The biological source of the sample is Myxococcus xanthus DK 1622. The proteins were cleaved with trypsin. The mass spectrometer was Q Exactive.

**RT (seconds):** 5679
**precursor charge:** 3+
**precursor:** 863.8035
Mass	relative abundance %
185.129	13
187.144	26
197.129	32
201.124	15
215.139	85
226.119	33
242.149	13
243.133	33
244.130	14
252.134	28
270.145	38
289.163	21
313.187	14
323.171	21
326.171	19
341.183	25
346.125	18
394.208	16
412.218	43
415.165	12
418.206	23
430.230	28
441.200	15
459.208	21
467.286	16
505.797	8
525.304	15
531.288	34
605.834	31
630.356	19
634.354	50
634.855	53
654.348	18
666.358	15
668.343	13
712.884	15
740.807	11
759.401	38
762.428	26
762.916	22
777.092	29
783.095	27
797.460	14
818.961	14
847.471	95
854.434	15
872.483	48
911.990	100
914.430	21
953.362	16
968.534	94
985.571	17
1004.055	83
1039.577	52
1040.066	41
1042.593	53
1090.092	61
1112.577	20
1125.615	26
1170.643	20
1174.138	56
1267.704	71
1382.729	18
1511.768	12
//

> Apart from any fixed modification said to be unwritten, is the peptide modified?
No, none.

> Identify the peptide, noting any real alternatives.
- LEPATAALEGLVVDAEGRPLGGAQVR, very high, 99%

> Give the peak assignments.
185.129 -> int. AL, 215.139 -> a2, 226.119 -> int. ATA-H2O, 243.133 -> b2, 244.130 -> int. ATA, 252.134 -> int. PAT-H2O, 270.145 -> int. PAT, 341.183 -> int. PATA, 412.218 -> int. PATAA, 505.797 -> y10++, 525.304 -> int. PATAAL, 605.834 -> y12++, 654.348 -> b7, 712.884 -> y14++, 762.428 -> y15++, 783.095 -> y24+++, 797.460 -> y8, 818.961 -> y16++, 847.471 -> y17++, 911.990 -> y18++, 968.534 -> y19++, 1004.055 -> y20++, 1039.577 -> y21++, 1090.092 -> y22++, 1125.615 -> y23++, 1174.138 -> y24++